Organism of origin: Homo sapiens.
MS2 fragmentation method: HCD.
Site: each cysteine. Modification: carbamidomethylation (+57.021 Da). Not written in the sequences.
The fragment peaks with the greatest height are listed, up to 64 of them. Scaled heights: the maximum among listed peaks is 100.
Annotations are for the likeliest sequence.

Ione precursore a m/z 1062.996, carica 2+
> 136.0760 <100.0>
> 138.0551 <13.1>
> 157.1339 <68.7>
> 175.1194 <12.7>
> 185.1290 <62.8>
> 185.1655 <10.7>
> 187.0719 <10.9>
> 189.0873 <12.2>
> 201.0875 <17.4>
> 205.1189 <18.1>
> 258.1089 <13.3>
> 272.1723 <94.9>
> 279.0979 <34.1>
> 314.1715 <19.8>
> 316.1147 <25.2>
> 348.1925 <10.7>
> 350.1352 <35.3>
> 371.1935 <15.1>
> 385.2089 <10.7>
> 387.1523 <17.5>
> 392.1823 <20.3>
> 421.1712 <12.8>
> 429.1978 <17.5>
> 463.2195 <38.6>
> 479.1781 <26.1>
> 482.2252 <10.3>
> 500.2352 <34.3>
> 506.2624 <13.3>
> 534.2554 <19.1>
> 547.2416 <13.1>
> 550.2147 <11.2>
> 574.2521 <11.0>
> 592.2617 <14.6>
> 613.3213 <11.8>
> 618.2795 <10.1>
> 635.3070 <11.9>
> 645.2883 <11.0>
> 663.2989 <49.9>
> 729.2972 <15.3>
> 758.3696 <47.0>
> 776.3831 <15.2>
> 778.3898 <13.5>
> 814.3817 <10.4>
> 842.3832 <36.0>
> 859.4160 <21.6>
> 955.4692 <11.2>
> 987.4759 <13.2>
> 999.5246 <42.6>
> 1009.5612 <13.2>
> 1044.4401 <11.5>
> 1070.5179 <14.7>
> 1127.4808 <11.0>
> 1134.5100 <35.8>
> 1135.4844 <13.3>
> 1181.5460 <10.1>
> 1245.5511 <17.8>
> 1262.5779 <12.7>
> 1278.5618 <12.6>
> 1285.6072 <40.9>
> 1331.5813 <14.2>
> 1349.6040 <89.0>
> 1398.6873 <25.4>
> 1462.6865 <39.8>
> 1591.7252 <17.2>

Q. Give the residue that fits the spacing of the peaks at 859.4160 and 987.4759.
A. It works out to 128.0599, which fits glutamine (Q) (residue mass 128.0586).

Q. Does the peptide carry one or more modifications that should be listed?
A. Yes, the following: oxidation on M10.

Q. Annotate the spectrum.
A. y2 (205.1189) | y7 (758.3696) | y8 (859.4160) | y9 (987.4759) | y10 (1134.5100) | y11 (1262.5779) | y12 (1349.6040) | y13 (1462.6865) | y14 (1591.7252) | b2 (185.1290) | b3 (348.1925) | b4 (463.2195) | b5 (534.2554) | b6 (663.2989) | b7 (776.3831) | y10-CH4SO (1070.5179) | y11-NH3 (1245.5511) | y12-CH4SO (1285.6072) | y12-H2O (1331.5813) | y13-CH4SO (1398.6873) | b6-H2O (645.2883) | a2 (157.1339) | a5 (506.2624) | a6 (635.3070) | int(DA) (187.0719) | int(TS) (189.0873) | int(AE) (201.0875) | int(YD) (279.0979) | int(AEL) (314.1715) | int(DAE) (316.1147) | int(YDA) (350.1352) | int(LYD) (392.1823) | int(DAEL) (429.1978) | int(YDAE) (479.1781) | Imm-Y (136.0760)

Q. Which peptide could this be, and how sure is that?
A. ALYDAELSQM(+15.99)QTHISDTSV
Confidence: confident